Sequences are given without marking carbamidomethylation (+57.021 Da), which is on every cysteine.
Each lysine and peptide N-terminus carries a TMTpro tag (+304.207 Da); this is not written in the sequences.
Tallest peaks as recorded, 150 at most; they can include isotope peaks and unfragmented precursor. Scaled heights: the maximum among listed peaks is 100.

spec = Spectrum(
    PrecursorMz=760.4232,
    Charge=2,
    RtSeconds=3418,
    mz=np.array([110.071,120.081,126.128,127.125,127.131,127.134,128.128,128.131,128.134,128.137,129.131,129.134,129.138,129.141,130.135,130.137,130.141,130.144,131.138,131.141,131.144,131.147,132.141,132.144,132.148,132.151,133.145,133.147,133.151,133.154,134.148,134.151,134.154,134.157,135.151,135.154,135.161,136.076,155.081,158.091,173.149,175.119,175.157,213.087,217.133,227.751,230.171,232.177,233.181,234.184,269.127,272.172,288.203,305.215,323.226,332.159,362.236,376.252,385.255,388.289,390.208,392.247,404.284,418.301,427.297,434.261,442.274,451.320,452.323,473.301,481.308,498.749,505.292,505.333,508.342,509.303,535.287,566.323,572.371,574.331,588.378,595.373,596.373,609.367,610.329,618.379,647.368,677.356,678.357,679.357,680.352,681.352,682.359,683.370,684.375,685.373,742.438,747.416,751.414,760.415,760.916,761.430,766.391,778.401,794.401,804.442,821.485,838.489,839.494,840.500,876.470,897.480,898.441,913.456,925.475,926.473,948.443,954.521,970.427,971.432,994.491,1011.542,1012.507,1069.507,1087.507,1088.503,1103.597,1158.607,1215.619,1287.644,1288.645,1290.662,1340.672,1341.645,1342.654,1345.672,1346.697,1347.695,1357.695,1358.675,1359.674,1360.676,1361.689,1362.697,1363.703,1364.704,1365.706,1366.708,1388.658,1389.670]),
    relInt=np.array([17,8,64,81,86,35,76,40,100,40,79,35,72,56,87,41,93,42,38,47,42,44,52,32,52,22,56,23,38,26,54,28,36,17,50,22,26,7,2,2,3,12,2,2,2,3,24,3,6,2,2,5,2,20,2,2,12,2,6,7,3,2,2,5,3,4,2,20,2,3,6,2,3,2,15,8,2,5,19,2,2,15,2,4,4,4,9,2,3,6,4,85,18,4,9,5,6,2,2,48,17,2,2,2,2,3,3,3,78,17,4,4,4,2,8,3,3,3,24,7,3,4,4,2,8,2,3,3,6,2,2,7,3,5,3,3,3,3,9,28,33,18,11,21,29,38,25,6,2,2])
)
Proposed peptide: GFGDPFSGK
Match confidence: near certain
Modified residues: only the fixed ones; Molecular formula: C58[13C]14H108N12[15N]4O19; Bond coverage: 8 of 8; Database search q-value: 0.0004; Organism: Homo sapiens; Observed mass: 1518.832 Da
Matched peaks: 128.134 is reporter ion; 130.141 is reporter ion; 130.135 is reporter ion; 127.131 is reporter ion; 681.352 is b4; 127.125 is reporter ion; 129.131 is reporter ion; 839.494 is y5; 128.128 is reporter ion; 129.138 is reporter ion; 126.128 is reporter ion; 129.141 is reporter ion; 133.145 is reporter ion; 134.148 is reporter ion; 132.148 is reporter ion; 132.141 is reporter ion; 135.151 is reporter ion; 131.141 is reporter ion; 131.147 is reporter ion; 130.144 is reporter ion; 131.144 is reporter ion; 130.137 is reporter ion; 128.137 is reporter ion; 128.131 is reporter ion; 133.151 is reporter ion; 131.138 is reporter ion; 134.154 is reporter ion; 129.134 is reporter ion; 127.134 is reporter ion; 132.144 is reporter ion; 134.151 is reporter ion; 133.154 is reporter ion; 135.161 is reporter ion; 133.147 is reporter ion; 135.154 is reporter ion; 132.151 is reporter ion; 305.215 is intact tag; 451.320 is y1; 682.359 is b4 isotope; 134.157 is reporter ion; 840.500 is y5 isotope; 508.342 is y2; 595.373 is y3; 362.236 is b1; 509.303 is b2; 120.081 is F immonium; 925.475 is b6; 742.438 is y4; 481.308 is a2; 566.323 is b3; 897.480 is a6; 1012.507 is b7; 1011.542 is y7; 954.521 is y6; 1158.607 is y8; 821.485 is y5-H2O; 994.491 is b7-H2O; 926.473 is b6 isotope; 596.373 is y3 isotope; 452.323 is y1 isotope; 778.401 is b5; 751.414 is precursor-H2O 2+; 332.159 is int PFS

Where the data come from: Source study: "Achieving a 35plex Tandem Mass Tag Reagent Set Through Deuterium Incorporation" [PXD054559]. The sample analysed here came from Homo sapiens. Conditions of this sample: material: cells. Proteolysis was carried out with trypsin. Fragmentation = HCD.